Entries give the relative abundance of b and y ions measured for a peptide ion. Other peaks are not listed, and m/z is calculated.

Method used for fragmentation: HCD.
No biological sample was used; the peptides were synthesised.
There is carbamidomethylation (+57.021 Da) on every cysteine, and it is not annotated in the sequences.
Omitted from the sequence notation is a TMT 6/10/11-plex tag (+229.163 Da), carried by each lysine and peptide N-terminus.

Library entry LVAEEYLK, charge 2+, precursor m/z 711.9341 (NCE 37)
{1080.6139, 250} (y7),
{1047.5924, 140} (b7),
{981.5454, 320} (y6),
{934.5083, 300} (b6),
{910.5083, 200} (y5),
{781.4657, 200} (y4),
{771.4450, 559} (b5),
{652.4232, 290} (y3),
{642.4024, 370} (b4),
{513.3598, 290} (b3),
{489.3598, 330} (y2),
{442.3227, 579} (b2),
{376.2757, 669} (y1),
{343.2543, 999} (b1)

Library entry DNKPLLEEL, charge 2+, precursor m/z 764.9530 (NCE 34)
{1268.7615, 20} (b7),
{1184.7089, 60} (y8),
{1139.7189, 20} (b6),
{1070.6659, 20} (y7),
{1026.6348, 50} (b5),
{913.5507, 20} (b4),
{816.4980, 120} (b3),
{713.4080, 70} (y6),
{699.4056, 529} (b8 2+),
{634.8843, 919} (b7 2+),
{570.3631, 719} (b6 2+),
{513.8210, 999} (b5 2+),
{503.2711, 20} (y4),
{459.2401, 170} (b2),
{457.2790, 210} (b4 2+),
{390.1871, 20} (y3),
{345.1971, 460} (b1),
{261.1445, 40} (y2),
{132.1019, 90} (y1)

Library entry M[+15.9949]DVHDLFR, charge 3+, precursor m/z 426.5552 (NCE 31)
{901.4526, 10} (y7),
{687.3573, 170} (y5),
{591.3010, 150} (b3),
{550.2984, 999} (y4),
{492.2325, 350} (b2),
{478.7391, 20} (b6 2+),
{451.2299, 30} (y7 2+),
{435.2714, 410} (y3),
{422.1971, 110} (b5 2+),
{393.7165, 330} (y6 2+),
{377.2056, 40} (b1),
{364.6836, 30} (b4 2+),
{344.1823, 799} (y5 2+),
{322.1874, 80} (y2),
{175.1190, 150} (y1)

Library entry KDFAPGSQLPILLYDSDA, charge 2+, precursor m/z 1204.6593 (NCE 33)
{1726.0304, 10} (b12),
{1612.9463, 20} (b11),
{1402.8094, 190} (b9),
{1289.7255, 120} (b8),
{1161.6669, 30} (b7),
{1160.1355, 20} (b17 2+),
{1074.6348, 20} (b6),
{1059.1060, 40} (b15 2+),
{1006.5092, 60} (y9),
{1001.5925, 10} (b14 2+),
{920.5605, 320} (b4),
{920.0609, 100} (b13 2+),
{863.5188, 340} (b12 2+),
{849.5234, 120} (b3),
{806.9768, 569} (b11 2+),
{796.3723, 20} (y7),
{750.4348, 180} (b10 2+),
{701.9084, 999} (b9 2+),
{683.2883, 30} (y6),
{587.4281, 40} (b1),
{570.2042, 40} (y5),
{407.1409, 20} (y4),
{292.1139, 20} (y3),
{205.0819, 20} (y2)

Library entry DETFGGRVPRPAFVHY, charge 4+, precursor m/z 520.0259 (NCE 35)
{879.9781, 40} (b14 2+),
{830.4438, 60} (b13 2+),
{802.4282, 20} (y14 2+),
{751.9044, 20} (y13 2+),
{733.3668, 30} (y6),
{722.3558, 10} (b4),
{678.3702, 10} (y12 2+),
{672.8647, 20} (b10 2+),
{632.6741, 569} (b15 3+),
{594.8141, 10} (b9 2+),
{586.9878, 999} (b14 3+),
{575.2874, 140} (b3),
{553.9650, 619} (b13 3+),
{546.2878, 30} (b8 2+),
{543.2982, 20} (y9 2+),
{535.2879, 30} (y14 3+),
{504.9422, 100} (b12 3+),
{496.7536, 100} (b7 2+),
{493.7640, 20} (y8 2+),
{481.2632, 10} (b11 3+),
{474.2397, 130} (b2),
{448.9122, 150} (b10 3+),
{418.2085, 10} (y3),
{367.1870, 20} (y6 2+),
{345.1971, 110} (b1),
{319.1401, 210} (y2),
{182.0812, 320} (y1)

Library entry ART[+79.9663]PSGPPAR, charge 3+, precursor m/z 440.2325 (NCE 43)
{681.3679, 639} (y7),
{584.3151, 340} (y6),
{497.2831, 420} (y5),
{440.2616, 470} (y4),
{343.2088, 350} (y3),
{319.6649, 200} (b3 2+),
{301.2073, 210} (b1),
{246.1561, 50} (y2),
{229.1579, 759} (b2 2+),
{220.6344, 70} (y4 2+),
{175.1190, 999} (y1),
{172.1080, 40} (y3 2+)

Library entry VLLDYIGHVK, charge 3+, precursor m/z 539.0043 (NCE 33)
{1003.6025, 240} (b7),
{946.5811, 100} (b6),
{945.5719, 10} (y6),
{833.4970, 340} (b5),
{782.5086, 30} (y5),
{670.4337, 649} (b4),
{669.4245, 430} (y4),
{643.8871, 30} (y9 2+),
{620.3686, 60} (b9 2+),
{612.4031, 140} (y3),
{587.3451, 10} (y8 2+),
{570.8344, 250} (b8 2+),
{555.4067, 70} (b3),
{530.8030, 20} (y7 2+),
{475.3441, 879} (y2),
{473.2896, 330} (y6 2+),
{442.3227, 90} (b2),
{391.7579, 160} (y5 2+),
{376.2757, 919} (y1),
{335.2159, 869} (y4 2+),
{329.2386, 90} (b1),
{306.7052, 999} (y3 2+)

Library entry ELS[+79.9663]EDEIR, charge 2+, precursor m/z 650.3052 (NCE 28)
{1125.4915, 30} (b7),
{1012.4073, 130} (b6),
{883.3647, 80} (b5),
{661.3151, 150} (y5),
{532.2725, 170} (y4),
{472.2969, 90} (b2),
{417.2456, 470} (y3),
{359.2128, 210} (b1),
{288.2030, 999} (y2),
{175.1190, 390} (y1)